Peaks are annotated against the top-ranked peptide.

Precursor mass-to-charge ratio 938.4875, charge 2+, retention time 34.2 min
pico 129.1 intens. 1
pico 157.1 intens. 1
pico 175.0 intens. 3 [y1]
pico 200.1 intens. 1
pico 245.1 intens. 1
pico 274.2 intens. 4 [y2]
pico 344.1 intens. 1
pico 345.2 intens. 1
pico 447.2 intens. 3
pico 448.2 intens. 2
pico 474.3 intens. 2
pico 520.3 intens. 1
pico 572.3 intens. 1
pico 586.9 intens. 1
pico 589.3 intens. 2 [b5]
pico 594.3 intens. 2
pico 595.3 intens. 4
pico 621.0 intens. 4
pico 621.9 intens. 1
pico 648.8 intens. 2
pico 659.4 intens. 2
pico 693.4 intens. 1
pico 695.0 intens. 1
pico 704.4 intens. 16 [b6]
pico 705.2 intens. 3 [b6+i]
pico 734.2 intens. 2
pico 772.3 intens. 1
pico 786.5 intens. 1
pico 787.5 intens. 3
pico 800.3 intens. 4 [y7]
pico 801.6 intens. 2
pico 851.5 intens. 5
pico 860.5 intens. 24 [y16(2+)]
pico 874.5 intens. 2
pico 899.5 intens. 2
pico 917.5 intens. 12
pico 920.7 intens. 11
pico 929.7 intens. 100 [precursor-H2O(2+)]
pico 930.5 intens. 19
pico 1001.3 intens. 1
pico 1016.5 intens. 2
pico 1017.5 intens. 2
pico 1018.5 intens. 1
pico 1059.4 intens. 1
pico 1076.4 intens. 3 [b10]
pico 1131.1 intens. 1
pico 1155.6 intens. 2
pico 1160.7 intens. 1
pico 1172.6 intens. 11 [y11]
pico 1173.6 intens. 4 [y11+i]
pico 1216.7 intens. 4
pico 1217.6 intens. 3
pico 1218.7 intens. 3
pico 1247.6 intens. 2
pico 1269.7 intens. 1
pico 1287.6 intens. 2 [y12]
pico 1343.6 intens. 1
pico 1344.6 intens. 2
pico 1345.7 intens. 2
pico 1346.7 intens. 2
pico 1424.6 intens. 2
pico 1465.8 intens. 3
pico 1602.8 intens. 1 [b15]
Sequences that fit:
- RFGVEDGSVEGLRAEVR, 0.99
Mods: none; Elemental formula: C79H130N26O27; Calculated mass: 1874.9599 Da; Backbone bonds with an ion: 6 of 16; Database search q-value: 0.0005; Neutral mass: 1874.960 Da

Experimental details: Enzyme used for proteolysis: trypsin. Fragmentation by HCD; spectra measured on Orbitrap Fusion. Fragment masses are of low resolution, good to about 0.5 m/z.